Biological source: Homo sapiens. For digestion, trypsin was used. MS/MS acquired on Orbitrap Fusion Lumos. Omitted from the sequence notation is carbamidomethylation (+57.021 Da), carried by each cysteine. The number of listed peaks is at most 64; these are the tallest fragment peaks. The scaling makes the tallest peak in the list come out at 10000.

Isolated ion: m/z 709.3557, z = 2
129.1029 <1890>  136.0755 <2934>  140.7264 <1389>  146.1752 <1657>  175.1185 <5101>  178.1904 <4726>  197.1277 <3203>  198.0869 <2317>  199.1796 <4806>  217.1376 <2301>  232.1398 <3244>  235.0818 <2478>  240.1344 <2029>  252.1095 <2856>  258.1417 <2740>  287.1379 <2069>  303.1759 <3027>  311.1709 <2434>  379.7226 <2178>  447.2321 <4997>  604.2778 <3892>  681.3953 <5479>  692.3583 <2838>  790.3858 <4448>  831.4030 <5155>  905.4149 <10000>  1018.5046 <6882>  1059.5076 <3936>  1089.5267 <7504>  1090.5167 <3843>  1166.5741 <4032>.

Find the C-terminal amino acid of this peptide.
That is arginine (R).

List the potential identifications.
1) LGSAALDSVHEYR	confident, 99%

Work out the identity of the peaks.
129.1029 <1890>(n/a)  136.0755 <2934>(Imm-Y)  140.7264 <1389>(n/a)  146.1752 <1657>(n/a)  175.1185 <5101>(y1)  178.1904 <4726>(n/a)  197.1277 <3203>(n/a)  198.0869 <2317>(n/a)  199.1796 <4806>(n/a)  217.1376 <2301>(n/a)  232.1398 <3244>(n/a)  235.0818 <2478>(n/a)  240.1344 <2029>(b3-H2O)  252.1095 <2856>(n/a)  258.1417 <2740>(b3)  287.1379 <2069>(n/a)  303.1759 <3027>(n/a)  311.1709 <2434>(b4-H2O)  379.7226 <2178>(n/a)  447.2321 <4997>(n/a)  604.2778 <3892>(y4)  681.3953 <5479>(n/a)  692.3583 <2838>(n/a)  790.3858 <4448>(y6)  831.4030 <5155>(n/a)  905.4149 <10000>(y7)  1018.5046 <6882>(y8)  1059.5076 <3936>(n/a)  1089.5267 <7504>(y9)  1090.5167 <3843>(n/a)  1166.5741 <4032>(n/a).